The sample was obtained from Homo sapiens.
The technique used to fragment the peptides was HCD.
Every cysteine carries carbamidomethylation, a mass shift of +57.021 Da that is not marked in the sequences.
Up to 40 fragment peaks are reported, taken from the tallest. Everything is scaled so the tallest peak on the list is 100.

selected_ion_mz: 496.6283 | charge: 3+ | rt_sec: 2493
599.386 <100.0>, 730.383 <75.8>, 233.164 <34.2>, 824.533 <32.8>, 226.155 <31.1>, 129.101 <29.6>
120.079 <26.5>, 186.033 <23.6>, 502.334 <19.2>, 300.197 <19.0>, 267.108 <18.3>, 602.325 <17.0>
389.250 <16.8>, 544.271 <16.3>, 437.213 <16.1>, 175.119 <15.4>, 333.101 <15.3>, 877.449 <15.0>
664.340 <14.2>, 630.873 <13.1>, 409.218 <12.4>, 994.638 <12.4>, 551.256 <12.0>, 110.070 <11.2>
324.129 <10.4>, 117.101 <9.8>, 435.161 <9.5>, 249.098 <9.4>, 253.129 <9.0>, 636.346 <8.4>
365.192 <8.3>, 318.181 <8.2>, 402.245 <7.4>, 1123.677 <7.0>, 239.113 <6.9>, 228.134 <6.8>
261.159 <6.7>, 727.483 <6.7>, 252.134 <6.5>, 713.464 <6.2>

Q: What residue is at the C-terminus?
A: R (arginine).

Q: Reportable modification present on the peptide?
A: No, none.

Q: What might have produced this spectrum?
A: VQHEGLPKPLTLR
Match probability: 99%
Competing matches: none

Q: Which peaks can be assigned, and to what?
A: 110.070 is Imm-H, 175.119 is y1, 226.155 is int PK, 228.134 is b2, 239.113 is int HE-CO, 249.098 is int HE-H2O, 267.108 is int HE, 300.197 is y5^2, 324.129 is int HEG, 365.192 is b3, 389.250 is y3, 437.213 is int HEGL, 502.334 is y4, 551.256 is b5, 599.386 is y5, 630.873 is y11^2, 636.346 is a6, 664.340 is b6, 727.483 is y6, 824.533 is y7, 994.638 is y9, 1123.677 is y10

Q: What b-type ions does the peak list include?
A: b2, b3, b5 and b6.